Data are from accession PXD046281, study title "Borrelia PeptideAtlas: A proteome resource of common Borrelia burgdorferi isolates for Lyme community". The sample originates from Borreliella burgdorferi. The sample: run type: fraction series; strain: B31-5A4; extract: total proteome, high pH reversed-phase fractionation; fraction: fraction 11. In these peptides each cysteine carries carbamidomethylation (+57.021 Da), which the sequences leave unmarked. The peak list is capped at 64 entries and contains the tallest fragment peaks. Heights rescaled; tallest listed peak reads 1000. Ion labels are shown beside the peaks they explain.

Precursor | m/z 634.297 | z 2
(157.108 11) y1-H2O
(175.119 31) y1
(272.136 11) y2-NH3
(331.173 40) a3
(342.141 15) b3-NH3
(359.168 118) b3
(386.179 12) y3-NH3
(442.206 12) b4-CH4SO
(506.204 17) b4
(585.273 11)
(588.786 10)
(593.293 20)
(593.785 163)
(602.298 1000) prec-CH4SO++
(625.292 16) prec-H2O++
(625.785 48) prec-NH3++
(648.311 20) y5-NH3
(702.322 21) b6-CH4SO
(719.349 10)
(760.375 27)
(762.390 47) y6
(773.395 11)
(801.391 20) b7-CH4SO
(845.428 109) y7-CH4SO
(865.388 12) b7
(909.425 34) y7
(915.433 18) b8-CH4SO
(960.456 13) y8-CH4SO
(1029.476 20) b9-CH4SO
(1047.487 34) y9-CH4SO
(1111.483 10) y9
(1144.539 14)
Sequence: RSDM[Oxidation]PYVNNR
Confidence: 99%
PTMs: oxidation on M4
Calculated monoisotopic mass: 1266.5775 Da
Matched intensity: 86%
Measured neutral mass: 1266.579 Da
Residues whose order the peaks leave open: S2-D3, P5-V7